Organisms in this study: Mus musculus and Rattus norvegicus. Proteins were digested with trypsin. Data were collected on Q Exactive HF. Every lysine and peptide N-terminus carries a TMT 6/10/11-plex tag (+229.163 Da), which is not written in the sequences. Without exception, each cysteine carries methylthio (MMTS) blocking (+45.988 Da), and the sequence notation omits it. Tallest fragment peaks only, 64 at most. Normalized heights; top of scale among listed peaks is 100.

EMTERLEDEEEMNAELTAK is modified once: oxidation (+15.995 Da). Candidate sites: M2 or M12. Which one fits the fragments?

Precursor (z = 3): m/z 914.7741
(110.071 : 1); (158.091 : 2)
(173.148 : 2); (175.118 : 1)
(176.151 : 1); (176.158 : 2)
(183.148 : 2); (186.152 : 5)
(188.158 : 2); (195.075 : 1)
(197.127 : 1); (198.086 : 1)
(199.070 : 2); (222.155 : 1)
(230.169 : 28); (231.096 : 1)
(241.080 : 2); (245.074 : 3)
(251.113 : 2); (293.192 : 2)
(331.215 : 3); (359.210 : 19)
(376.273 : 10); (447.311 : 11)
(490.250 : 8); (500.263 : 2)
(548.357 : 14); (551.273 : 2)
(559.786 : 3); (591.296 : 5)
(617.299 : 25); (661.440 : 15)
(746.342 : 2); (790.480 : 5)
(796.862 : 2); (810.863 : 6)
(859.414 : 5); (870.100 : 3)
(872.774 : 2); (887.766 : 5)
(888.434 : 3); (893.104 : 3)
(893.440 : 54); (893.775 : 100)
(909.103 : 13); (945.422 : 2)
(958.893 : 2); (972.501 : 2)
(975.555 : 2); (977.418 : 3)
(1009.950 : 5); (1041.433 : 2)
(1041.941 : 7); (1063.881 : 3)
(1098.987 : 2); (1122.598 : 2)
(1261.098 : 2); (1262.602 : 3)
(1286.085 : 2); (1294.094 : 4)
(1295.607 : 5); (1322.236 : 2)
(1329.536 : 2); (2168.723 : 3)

Checked against b2 at 490.250, b8++ at 617.299 and b11++ at 810.863: M12 fits, no fit for M2. Result: site M12, EMTERLEDEEEM(+15.99)NAELTAK.

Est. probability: 99%
Fragment matches: {"376.27": "y1 +K", "447.31": "y2 +A", "548.36": "y3 +T", "661.44": "y4 +L", "790.48": "y5 +E", "975.56": "y7 +NA", "1122.60": "y8 +M(+15.99)", "359.21": "b1 +E", "490.25": "b2 +M", "591.30": "b3 +T", "559.79": "b7++", "617.30": "b8++ +D", "746.34": "b10++ +EE", "810.86": "b11++ +E", "1041.43": "b15++", "859.41": "b5-NH3", "972.50": "b6-NH3", "551.27": "b7-NH3++", "331.22": "a1", "893.44": "prec-CH4SO+++", "909.10": "prec-NH3+++", "230.17": "cleaved tag", "893.78": "prec-CH4SO+++ isotope"}